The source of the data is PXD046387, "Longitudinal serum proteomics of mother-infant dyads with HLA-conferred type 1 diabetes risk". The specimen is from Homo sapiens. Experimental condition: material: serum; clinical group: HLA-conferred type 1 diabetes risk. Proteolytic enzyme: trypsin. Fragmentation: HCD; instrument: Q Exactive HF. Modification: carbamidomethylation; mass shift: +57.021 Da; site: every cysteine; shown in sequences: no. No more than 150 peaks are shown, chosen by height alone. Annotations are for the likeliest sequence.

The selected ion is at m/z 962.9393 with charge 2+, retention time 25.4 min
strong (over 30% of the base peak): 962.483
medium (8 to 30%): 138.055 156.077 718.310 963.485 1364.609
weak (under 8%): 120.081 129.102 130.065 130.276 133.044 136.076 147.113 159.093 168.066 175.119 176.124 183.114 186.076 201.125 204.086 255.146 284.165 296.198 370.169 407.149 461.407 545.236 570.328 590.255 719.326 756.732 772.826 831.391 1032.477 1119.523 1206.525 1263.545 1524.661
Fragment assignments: 156.077 is y1+ +H, 255.146 is y2+ +V, 370.169 is y3+ +D, 590.255 is y5+ +GY, 718.310 is y7+ +GA, 831.391 is y8+ +I, 1032.477 is y10+ +SN, 1119.523 is y11+ +S, 1206.525 is y12+ +S, 1263.545 is y13+ +G, 1364.609 is y14+ +T, 1524.661 is y15+ +C, 201.125 is b2+ +VT, 719.326 is b7+, 183.114 is b2-H2O+, 296.198 is b3-H2O+, 133.044 is immonium C(cam), 136.076 is immonium Y
Ranking:
- VTISCTGSSSNIGAGYDVH: 99%
Mods: only the fixed ones
Chemical formula: C79H125N23O31S
Monoisotopic mass: 1923.8633 Da
Precursor mass error: +0.4 ppm
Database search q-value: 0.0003
Observed mass: 1923.864 Da
Specificity: one end was not made by the enzyme